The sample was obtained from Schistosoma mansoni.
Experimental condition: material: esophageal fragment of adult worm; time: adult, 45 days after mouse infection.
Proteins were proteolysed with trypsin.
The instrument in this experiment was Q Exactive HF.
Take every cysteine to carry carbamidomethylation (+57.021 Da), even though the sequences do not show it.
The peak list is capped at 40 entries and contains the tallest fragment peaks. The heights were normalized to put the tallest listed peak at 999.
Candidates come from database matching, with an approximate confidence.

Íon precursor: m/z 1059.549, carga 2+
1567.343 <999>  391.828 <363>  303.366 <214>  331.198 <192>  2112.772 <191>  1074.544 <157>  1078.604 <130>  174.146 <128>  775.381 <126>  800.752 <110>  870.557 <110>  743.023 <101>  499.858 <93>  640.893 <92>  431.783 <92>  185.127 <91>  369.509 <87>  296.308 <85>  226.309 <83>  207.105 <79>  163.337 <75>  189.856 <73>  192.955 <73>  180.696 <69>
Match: LATGSIDSSIVIWSLDEPSK (60%)
Observed mass: 2117.083 Da
Peaks accounted for:
1567.343 <999>(?)  391.828 <363>(?)  303.366 <214>(?)  331.198 <192>(y(3))  2112.772 <191>(?)  1074.544 <157>(y(9))  1078.604 <130>(?)  174.146 <128>(?)  775.381 <126>(y(7))  800.752 <110>(?)  870.557 <110>(?)  743.023 <101>(?)  499.858 <93>(?)  640.893 <92>(?)  431.783 <92>(?)  185.127 <91>(b(2))  369.509 <87>(?)  296.308 <85>(?)  226.309 <83>(?)  207.105 <79>(?)  163.337 <75>(?)  189.856 <73>(?)  192.955 <73>(?)  180.696 <69>(?)